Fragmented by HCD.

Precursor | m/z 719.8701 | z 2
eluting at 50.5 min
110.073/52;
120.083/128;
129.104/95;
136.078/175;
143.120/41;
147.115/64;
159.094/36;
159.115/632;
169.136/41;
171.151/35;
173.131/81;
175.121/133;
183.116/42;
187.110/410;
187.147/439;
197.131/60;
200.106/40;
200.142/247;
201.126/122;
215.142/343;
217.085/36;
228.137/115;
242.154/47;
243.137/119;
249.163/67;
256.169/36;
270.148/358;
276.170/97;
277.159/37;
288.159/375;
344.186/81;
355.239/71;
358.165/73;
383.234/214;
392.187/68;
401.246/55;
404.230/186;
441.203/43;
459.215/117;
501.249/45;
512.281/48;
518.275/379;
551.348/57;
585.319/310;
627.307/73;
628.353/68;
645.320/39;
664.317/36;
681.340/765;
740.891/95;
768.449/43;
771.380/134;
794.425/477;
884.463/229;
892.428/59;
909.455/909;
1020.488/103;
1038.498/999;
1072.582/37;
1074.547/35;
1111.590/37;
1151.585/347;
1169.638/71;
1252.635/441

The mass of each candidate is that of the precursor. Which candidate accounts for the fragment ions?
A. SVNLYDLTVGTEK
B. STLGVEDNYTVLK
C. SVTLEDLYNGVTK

Which one? C, SVTLEDLYNGVTK.

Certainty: probable, 90%
Fragment ions:
- 129.10: y1-H2O
- 136.08: imm(Y)
- 147.12: y1
- 159.12: a2
- 173.13: internal VT-CO
- 187.11: b2
- 187.15: internal TL-CO
- 197.13: internal TL-H2O
- 201.13: internal VT
- 215.14: internal TL
- 243.14: internal LE
- 270.15: b3-H2O
- 288.16: b3
- 358.17: internal LED
- 383.23: b4-H2O
- 401.25: b4
- 512.28: b5-H2O
- 627.31: b6-H2O
- 645.32: b6
- 664.32: y6-NH3
- 794.43: y7
- 892.43: y8-NH3
- 909.46: y8
- 1020.49: y9-H2O
- 1038.50: y9
- 1151.59: y10
- 1252.64: y11